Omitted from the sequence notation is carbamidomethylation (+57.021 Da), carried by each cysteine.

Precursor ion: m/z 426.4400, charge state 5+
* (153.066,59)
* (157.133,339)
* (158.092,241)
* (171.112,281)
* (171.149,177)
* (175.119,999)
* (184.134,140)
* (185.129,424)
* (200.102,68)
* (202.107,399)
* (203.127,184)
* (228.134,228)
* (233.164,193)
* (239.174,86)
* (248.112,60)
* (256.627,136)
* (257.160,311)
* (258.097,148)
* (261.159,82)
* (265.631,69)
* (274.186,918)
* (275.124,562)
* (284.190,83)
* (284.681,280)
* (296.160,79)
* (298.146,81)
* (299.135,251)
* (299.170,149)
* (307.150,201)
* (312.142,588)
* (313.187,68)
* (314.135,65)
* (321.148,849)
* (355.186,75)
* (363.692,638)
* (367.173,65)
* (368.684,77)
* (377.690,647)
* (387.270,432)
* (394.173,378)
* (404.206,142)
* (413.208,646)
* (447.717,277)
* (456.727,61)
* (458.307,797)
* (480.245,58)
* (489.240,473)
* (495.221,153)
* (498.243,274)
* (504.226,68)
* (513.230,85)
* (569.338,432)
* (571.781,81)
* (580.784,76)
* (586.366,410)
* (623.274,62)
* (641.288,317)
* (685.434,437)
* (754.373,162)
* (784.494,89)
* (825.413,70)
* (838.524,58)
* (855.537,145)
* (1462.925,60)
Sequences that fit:
  HHHTQIASTFIAVVQAIVR	0.99
Modifications: none; Calculated mass: 2127.1701 Da; Matched intensity: 76%; Backbone bonds with an ion: 14 of 18; Observed mass: 2127.164 Da
Interpreted peaks: int. IA-CO = 157.133, y1-NH3 = 158.092, int. AV = 171.112, y1 = 175.119, int. IA = 185.129, int. QA = 200.102, int. VQ = 228.134, int. FI-CO = 233.164, b4-H2O++ = 248.112, y2-NH3 = 257.160, int. FI = 261.159, y2 = 274.186, b2 = 275.124, int. VQA = 299.170, b5-H2O++ = 312.142, int. QIA = 313.187, b5++ = 321.148, int. HTQ = 367.173, b6-H2O++ = 368.684, b6++ = 377.690, y3 = 387.270, b3-H2O = 394.173, b7-H2O++ = 404.206, b7++ = 413.208, b8-H2O++ = 447.717, b8++ = 456.727, y4 = 458.307, b4-H2O = 495.221, b9-H2O++ = 498.243, b4 = 513.230, y5-NH3 = 569.338, b10-H2O++ = 571.781, b10++ = 580.784, y5 = 586.366, b5-H2O = 623.274, b5 = 641.288, y6 = 685.434, b6 = 754.373, b7 = 825.413, y8 = 855.537

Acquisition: The sample was taken from Homo sapiens. Recorded for this sample: material: urinary exosomes. The digesting enzyme was trypsin. Fragmentation technique: HCD.